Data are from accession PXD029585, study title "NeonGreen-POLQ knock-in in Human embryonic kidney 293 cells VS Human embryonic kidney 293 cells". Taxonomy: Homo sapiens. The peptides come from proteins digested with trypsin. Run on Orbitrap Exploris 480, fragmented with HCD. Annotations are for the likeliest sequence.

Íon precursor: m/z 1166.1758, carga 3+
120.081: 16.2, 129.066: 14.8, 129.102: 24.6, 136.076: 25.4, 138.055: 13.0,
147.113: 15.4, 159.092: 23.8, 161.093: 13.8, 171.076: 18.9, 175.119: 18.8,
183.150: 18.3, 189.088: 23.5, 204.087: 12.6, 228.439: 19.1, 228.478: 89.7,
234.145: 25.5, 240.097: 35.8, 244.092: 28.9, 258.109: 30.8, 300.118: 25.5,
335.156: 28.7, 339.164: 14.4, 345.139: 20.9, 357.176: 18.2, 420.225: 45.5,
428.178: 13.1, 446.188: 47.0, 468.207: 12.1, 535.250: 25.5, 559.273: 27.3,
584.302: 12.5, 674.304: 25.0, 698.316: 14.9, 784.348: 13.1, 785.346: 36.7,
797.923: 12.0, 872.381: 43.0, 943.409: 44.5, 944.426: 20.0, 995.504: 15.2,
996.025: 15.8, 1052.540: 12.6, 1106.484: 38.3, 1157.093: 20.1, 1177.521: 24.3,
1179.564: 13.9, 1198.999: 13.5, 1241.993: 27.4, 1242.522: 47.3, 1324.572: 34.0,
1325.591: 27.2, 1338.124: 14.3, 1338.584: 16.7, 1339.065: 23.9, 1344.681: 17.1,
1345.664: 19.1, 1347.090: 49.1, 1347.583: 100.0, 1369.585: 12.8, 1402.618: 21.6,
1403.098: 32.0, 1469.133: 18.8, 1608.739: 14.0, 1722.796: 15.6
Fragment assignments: 147.11 -> y1 | 234.15 -> y2 | 420.23 -> y3 | 535.25 -> y4 | 698.32 -> y5 | 785.35 -> y6 | 872.38 -> y7 | 943.41 -> y8 | 1106.48 -> y9 | 1177.52 -> y10 | 1324.57 -> y11 | 1608.74 -> y14 | 1722.80 -> y15 | 189.09 -> b2 | 446.19 -> b4 | 559.27 -> b5 | 674.30 -> b6 | 129.10 -> y1-H2O | 1403.10 -> y25-H2O++ | 171.08 -> b2-H2O | 300.12 -> b3-H2O | 428.18 -> b4-H2O | 784.35 -> b7-H2O | 1347.58 -> b25-H2O++ | 161.09 -> a2 | 240.10 -> int(EQ-H2O) | 244.09 -> int(DQ) | 258.11 -> int(EQ) | 345.14 -> int(SEQ) | 357.18 -> int(QLD) | 120.08 -> F immonium | 136.08 -> Y immonium | 159.09 -> W immonium
Sequence: TSEQLDQPISACCFNHNGNIFAYASSYDWSK
Confidence: confident, 99%
Close rivals: none found
Modified residues: none
Mass error: -2.3 ppm
Explained intensity: 58%
Protein match: mRNA export factor RAE1 (RAE1, P78406)
Order not shown by the fragments: T1-S2, E3-Q4, Q7-H16, G18-I20